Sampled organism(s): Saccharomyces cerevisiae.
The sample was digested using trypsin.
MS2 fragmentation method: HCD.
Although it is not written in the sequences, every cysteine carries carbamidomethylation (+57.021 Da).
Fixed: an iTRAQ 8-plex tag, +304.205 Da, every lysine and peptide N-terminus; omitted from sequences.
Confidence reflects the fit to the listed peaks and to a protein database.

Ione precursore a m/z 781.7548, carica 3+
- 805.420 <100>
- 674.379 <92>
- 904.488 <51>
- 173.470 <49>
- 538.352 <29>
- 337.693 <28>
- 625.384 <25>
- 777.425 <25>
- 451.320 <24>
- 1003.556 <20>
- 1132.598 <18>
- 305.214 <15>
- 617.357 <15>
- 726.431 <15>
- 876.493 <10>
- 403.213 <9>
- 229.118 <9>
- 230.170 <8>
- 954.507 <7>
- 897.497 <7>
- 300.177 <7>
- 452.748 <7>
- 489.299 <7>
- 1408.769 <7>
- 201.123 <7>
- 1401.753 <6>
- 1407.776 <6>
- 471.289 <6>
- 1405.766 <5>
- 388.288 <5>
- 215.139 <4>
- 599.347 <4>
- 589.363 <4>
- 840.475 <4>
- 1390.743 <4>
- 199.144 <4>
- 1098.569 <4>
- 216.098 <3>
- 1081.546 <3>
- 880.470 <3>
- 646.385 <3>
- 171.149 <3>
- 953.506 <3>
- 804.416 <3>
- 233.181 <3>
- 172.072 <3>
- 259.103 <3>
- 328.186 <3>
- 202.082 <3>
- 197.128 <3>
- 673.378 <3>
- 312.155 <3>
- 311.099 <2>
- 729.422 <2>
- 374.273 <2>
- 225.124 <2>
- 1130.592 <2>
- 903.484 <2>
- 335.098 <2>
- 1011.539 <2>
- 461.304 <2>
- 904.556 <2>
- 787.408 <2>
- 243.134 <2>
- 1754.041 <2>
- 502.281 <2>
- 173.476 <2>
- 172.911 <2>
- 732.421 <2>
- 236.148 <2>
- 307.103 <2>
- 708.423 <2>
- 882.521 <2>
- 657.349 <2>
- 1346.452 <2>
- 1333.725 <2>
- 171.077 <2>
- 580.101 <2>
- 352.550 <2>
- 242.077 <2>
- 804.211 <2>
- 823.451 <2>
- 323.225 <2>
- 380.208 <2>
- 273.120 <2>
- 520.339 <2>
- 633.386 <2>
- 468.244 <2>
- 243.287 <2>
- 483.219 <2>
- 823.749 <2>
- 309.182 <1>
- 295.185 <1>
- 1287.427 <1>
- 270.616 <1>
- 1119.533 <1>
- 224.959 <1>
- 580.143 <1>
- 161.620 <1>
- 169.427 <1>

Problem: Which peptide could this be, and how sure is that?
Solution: PSQGMVVEISNGNTSSK
Probability correct: 0.99

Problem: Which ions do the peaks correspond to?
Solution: int. VV-CO (171.149), int. NG (172.072), int. VV (199.144), int. IS (201.123), int. SN (202.082), int. EI-CO (215.139), int. SQ (216.098), int. EI-H2O (225.124), int. VE (229.118), int. EI (243.134), int. SNG (259.103), int. SQG (273.120), intact tag (305.214), int. VVE (328.186), a(1) (374.273), y(1) (451.320), a(2) (461.304), b(2)-H2O (471.289), b(2) (489.299), y(2)-H2O (520.339), y(2) (538.352), a(3) (589.363), b(3)-H2O (599.347), b(3) (617.357), y(3) (625.384), a(4) (646.385), b(4)-NH3 (657.349), b(4) (674.379), y(4)-H2O (708.423), y(4) (726.431), a(5) (777.425), b(5)-H2O (787.408), b(5) (805.420), y(5)-NH3 (823.451), y(5) (840.475), a(6) (876.493), y(6)-NH3 (880.470), y(6) (897.497), b(6) (904.488), b(7) (1003.556), y(7) (1011.539), y(8)-NH3 (1081.546), y(8) (1098.569), b(8) (1132.598)

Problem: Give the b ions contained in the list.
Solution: b2, b3, b4, b5, b6, b7 and b8.

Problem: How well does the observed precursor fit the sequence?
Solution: Calculation gives m/z 781.7527, hence an error of +2.7 ppm.

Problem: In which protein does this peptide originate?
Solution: Fatty acid synthase subunit beta (FAS1, P07149), residues 1176 to 1192.